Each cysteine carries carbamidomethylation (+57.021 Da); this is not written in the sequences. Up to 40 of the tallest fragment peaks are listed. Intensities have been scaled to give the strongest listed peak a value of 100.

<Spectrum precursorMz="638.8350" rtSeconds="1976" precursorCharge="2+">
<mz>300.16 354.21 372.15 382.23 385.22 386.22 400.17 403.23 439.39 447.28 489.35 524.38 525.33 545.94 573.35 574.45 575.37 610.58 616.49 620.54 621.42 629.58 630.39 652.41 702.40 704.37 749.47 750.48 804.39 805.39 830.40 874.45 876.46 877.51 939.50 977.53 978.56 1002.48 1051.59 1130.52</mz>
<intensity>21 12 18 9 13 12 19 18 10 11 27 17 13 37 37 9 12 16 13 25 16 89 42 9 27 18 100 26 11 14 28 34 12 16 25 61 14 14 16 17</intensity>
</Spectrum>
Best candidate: DAIFQEGIQQK
Confidence: 99%
Modified residues: none
Monoisotopic mass: 1275.6459 Da
Intensity explained: 52%
Measured neutral mass: 1275.655 Da
Specificity: one end was not made by the enzyme
Stretches of unproven order: D1-A2, G7-I8
Fragment matches: 300.16 (b3), 385.22 (y3-H2O), 403.23 (y3), 447.28 (b4), 489.35 (y8++), 545.94 (y9++), 573.35 (y5), 574.45 (y5 isotope), 575.37 (b5), 629.58 (p-H2O++), 702.40 (y6), 704.37 (b6), 830.40 (y7), 874.45 (b8), 977.53 (y8), 978.56 (y8 isotope), 1002.48 (b9), 1130.52 (b10)

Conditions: Conditions of this sample: run type: standard; material: synthetic tryptic peptide pool. Peptides were fragmented with CID and the spectra were recorded on Orbitrap Fusion ETD. Expect fragment mass errors of up to 0.5 m/z. Sample: chemically synthesised peptides.